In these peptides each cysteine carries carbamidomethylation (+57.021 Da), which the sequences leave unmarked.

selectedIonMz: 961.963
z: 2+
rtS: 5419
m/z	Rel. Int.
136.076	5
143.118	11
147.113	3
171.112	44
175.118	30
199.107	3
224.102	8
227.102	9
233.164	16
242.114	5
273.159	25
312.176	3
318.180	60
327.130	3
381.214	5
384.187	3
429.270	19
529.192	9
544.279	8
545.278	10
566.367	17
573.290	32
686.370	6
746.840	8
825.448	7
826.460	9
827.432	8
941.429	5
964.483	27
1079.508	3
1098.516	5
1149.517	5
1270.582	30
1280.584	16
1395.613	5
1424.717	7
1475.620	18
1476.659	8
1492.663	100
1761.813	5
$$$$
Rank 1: AVFLPDNSDFMIFNHR (prob. 99%)
Chemical formula: C88H127N23O24S; Calculated mass: 1921.9145 Da; Intensity explained: 64%; Backbone bonds with an ion: 11 of 15; Protein match: Membrane magnesium transporter (At5g03345, Q2HIM5); Location: 77-92; Residues whose order the peaks leave open: A1-V2, N7-S8, F10-M11, F13-N14
Interpreted peaks:
175.118 → y1
312.176 → y2
573.290 → y4
686.370 → y5
964.483 → y7
1079.508 → y8
1280.584 → y10
1395.613 → y11
1492.663 → y12
746.840 → y12++
171.112 → b2
318.180 → b3
1149.517 → y9-NH3
1475.620 → y12-NH3
941.429 → b9-H2O
143.118 → a2
327.130 → internal-PDN
529.192 → internal-PDNSD

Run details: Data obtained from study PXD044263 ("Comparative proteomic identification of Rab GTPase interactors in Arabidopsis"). Taxonomy: Arabidopsis thaliana. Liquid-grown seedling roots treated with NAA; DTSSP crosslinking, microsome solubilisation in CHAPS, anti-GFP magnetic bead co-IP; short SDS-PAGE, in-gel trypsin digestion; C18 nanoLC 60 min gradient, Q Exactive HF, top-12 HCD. Experimental condition: strain: Col-0; material: roots; treatment: naphthyl acetic acid; dose: 5 µM; time: 3 days after treatment (17 days growth); medium: 0.3x Murashige and Skoog, 1% sucrose, liquid; extract: anti-GFP co-immunoprecipitation of crosslinked microsomes. Peptides were produced with trypsin as the protease.